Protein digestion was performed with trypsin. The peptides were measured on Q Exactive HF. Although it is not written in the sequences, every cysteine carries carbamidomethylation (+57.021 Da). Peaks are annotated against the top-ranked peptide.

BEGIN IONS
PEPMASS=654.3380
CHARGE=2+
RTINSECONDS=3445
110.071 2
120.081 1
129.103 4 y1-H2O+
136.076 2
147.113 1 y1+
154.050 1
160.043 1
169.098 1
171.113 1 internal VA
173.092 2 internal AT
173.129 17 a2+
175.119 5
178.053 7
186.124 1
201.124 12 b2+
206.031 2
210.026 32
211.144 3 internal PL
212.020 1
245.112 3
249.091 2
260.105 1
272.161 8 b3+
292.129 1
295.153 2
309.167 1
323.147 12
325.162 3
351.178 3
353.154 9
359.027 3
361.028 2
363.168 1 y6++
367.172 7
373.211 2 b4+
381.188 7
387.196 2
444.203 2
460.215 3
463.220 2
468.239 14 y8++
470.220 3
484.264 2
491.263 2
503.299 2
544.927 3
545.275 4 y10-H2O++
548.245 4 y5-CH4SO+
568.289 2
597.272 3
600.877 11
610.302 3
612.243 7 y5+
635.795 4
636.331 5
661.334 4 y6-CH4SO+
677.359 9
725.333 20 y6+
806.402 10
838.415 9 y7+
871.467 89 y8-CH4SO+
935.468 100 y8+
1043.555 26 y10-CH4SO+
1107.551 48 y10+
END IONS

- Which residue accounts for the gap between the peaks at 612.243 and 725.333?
  The difference is 113.090, which corresponds to leucine or isoleucine (L/I), residue mass 113.084.

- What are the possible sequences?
  TVATPLLCM[+15.9949]SAK [secure]

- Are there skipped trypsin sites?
  No.